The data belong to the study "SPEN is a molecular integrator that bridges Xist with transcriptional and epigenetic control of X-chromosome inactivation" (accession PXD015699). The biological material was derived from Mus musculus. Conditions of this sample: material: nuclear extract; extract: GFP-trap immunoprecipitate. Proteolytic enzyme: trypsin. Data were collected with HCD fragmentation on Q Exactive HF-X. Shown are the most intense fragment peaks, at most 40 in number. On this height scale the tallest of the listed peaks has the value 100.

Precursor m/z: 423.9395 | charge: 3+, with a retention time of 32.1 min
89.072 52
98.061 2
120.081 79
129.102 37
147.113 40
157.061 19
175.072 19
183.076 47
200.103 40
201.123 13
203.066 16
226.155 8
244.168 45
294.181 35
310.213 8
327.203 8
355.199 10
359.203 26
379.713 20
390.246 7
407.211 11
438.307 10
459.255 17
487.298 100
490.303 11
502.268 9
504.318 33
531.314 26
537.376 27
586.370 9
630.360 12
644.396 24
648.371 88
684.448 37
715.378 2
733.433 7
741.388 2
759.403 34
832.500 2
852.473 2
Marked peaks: y1 +K 147.113 | y3 +SR 390.246 | y4 +P 487.298 | y5 +V 586.370 | y6 +F 733.433 | y7 +V 832.500 | b2 +KP 226.155 | b4 +VI 438.307 | b5 +V 537.376 | b6 +F 684.448 | y1-H2O 129.102 | internal PVI 310.213 | imm. F 120.081
Best hit: KPVIVFVPSRK
Estimated confidence: near certain, 99%
Theoretical neutral mass: 1268.7969 Da
Error: -0.2 ppm
Matched intensity: 37%
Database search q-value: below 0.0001
Taxon: Mus musculus
Neutral mass: 1268.797 Da
Residues the ladder does not order: K1-P2, V3-I4, S9-R10